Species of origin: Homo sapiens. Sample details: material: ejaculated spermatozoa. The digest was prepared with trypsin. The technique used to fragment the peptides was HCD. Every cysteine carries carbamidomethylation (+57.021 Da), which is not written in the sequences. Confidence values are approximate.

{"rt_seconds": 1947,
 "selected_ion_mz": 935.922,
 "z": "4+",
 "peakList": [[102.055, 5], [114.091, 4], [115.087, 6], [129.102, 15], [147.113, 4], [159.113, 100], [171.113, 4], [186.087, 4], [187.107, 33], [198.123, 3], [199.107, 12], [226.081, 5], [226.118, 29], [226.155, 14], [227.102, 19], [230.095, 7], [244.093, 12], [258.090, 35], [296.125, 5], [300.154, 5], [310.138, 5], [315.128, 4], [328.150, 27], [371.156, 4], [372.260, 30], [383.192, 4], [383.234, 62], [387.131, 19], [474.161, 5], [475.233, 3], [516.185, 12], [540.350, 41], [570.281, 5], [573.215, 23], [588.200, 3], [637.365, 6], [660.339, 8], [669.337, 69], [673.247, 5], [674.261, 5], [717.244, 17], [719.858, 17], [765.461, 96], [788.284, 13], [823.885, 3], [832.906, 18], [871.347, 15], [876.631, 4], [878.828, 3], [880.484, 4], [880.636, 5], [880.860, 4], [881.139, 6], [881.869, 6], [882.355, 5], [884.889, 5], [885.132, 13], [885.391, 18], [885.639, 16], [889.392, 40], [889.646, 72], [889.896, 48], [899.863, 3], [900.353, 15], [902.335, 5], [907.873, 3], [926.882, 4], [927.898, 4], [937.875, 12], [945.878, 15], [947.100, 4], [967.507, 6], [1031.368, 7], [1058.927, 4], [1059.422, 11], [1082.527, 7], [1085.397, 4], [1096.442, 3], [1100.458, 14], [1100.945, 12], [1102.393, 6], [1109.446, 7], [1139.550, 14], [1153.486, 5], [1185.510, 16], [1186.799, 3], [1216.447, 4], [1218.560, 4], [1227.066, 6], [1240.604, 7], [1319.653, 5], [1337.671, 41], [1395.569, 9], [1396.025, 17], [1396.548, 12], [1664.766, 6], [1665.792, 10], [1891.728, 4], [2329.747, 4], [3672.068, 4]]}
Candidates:
* SVPCESNEANEANEANKTMPETPTGDSDPQPAPKK | fairly confident, 90%
Molecular formula: C152H242N44O62S2
Calculated monoisotopic mass: 3739.6578 Da
Intensity explained: 73%
Bonds covered: 15 of 34
Source protein: Sperm protein associated with the nucleus on the X chromosome B1 (SPANXB1, Q9NS25)
Protein positions: 13-47
Taxon: Homo sapiens
Neutral mass: 3739.659 Da
Residues whose order the peaks leave open: P3-A12, N13-M19, P20-E21, P29-Q30, P31-A32, P33-K34
Interpreted peaks:
| m/z | ion |
|---|---|
| 147.113 | y1 |
| 372.260 | y3 |
| 540.350 | y5 |
| 765.461 | y7 |
| 383.234 | y7(2+) |
| 880.484 | y8 |
| 967.507 | y9 |
| 1082.527 | y10 |
| 1139.550 | y11 |
| 570.281 | y11(2+) |
| 1240.604 | y12 |
| 1337.671 | y13 |
| 669.337 | y13(2+) |
| 719.858 | y14(2+) |
| 832.906 | y16(2+) |
| 1227.066 | y23(2+) |
| 1185.510 | y33(3+) |
| 889.392 | y33(4+) |
| 1218.560 | y34(3+) |
| 187.107 | b2 |
| 129.102 | y1-18 |
| 1319.653 | y13-18 |
| 660.339 | y13-18(2+) |
| 159.113 | a2 |
| 171.113 | int TP-28 |
| 186.087 | int AN |
| 198.123 | int PQ-28 |
| 199.107 | int TP |
| 226.081 | int NE-18 |
| 226.118 | int PQ |
| 226.155 | int PK |
| 227.102 | int PE |
| 230.095 | int PC-28 |
| 244.093 | int NE |
| 258.090 | int PC |
| 300.154 | int TPT |
| 310.138 | int PET-18 |
| 315.128 | int NEA |
| 328.150 | int PET |
| 371.156 | int PTGD |
| 387.131 | int PCE |
| 474.161 | int PCES |
| 475.233 | int NKTM |
| 573.215 | int PTGDSD |
| 717.244 | int PCESNE |
| 102.055 | imm. E |
| 889.646 | y33(4+) 13C |
| 889.896 | y33(4+) 13C2 |